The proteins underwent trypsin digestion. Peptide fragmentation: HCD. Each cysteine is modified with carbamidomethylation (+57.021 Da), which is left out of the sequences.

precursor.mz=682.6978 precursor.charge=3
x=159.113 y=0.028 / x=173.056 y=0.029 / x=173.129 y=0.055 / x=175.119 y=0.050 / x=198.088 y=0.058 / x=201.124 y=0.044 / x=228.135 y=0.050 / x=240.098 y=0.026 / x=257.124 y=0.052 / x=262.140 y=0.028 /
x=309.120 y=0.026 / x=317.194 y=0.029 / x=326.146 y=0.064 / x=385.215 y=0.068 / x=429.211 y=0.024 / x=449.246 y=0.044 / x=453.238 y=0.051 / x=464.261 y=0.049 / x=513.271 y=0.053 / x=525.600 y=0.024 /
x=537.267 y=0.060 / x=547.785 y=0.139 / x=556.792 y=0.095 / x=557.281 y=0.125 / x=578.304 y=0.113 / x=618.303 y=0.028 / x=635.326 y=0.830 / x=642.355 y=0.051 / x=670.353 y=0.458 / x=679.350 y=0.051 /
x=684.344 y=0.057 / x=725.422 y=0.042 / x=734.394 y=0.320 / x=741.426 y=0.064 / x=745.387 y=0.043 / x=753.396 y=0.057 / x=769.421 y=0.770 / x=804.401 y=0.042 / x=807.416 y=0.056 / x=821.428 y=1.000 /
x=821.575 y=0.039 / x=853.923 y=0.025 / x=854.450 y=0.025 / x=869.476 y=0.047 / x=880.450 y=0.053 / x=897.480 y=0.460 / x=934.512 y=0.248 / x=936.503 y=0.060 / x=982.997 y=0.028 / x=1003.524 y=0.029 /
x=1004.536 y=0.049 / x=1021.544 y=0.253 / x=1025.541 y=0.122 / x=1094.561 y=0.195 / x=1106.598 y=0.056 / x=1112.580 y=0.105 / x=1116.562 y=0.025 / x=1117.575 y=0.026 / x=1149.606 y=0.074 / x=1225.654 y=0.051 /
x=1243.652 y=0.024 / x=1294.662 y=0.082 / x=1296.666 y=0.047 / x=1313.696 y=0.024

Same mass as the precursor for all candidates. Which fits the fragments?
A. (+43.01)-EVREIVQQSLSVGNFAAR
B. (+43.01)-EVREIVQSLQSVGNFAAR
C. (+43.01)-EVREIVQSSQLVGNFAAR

A.

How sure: near certain, 99%
What each peak is: 173.06 b1+, 173.13 int SL-CO, 175.12 y1+, 201.12 int SL, 228.14 int VQ, 257.12 int QQ, 317.19 y3+, 385.22 b6++, 449.25 b7++, 464.26 y4+, 513.27 b8++, 547.79 b9-H2O++, 556.79 b9++, 578.30 y5+, 618.30 y6-NH3+, 635.33 y6+, 642.36 a5+, 670.35 b5+, 734.39 y7+, 741.43 a6+, 769.42 b6+, 804.40 y8-NH3+, 821.43 y8+, 880.45 b7-NH3+, 897.48 b7+, 934.51 y9+, 1021.54 y10+, 1025.54 b8+, 1094.56 b9-H2O+, 1112.58 b9+, 1149.61 y11+, 1225.65 b10+